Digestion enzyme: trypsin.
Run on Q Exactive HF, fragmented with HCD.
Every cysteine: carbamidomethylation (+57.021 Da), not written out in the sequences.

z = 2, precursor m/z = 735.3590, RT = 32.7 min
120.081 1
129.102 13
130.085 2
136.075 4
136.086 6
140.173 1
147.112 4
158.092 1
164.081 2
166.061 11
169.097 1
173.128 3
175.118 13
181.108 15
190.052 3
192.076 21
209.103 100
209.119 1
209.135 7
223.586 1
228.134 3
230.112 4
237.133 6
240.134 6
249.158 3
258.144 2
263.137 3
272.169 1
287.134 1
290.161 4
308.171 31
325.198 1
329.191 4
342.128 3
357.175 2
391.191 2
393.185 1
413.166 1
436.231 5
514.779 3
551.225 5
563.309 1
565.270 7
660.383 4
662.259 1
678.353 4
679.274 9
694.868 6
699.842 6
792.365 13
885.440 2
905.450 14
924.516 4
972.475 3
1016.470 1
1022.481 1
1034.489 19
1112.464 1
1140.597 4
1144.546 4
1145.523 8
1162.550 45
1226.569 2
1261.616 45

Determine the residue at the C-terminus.
Residue: arginine (R).

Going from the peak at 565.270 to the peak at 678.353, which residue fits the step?
With a residue mass of 113.084, leucine or isoleucine (L/I) matches the gap of 113.083.

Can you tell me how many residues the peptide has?
The peptide is 12 residues long.

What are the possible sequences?
AHVQELLQCSER
Estimated confidence: high, 99%

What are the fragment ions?
ion	m/z
y1-NH3	158.09
y1	175.12
a2	181.11
b2	209.10
int. VQ	228.13
int. HV	237.13
y2-NH3	287.13
b3-H2O	290.16
b3	308.17
int. VQE	357.18
y3	391.19
b4	436.23
y4	551.23
b5	565.27
y5-NH3	662.26
b6	678.35
y5	679.27
y11(2+)	699.84
y6	792.37
y7	905.45
y8	1034.49
y9-H2O	1144.55
y9-NH3	1145.52
y9	1162.55
y10	1261.62

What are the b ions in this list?
b2, b3, b4, b5 and b6.

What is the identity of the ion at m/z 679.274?
It is y5 at m/z 679.274: the last 5 residues (QCSER), charge 1+.

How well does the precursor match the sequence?
Using the theoretical m/z of 735.3619, one obtains an error of -4.0 ppm.

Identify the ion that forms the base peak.
Ion b2 is the peak at m/z 209.103: the first 2 residues (AH), charge 1+.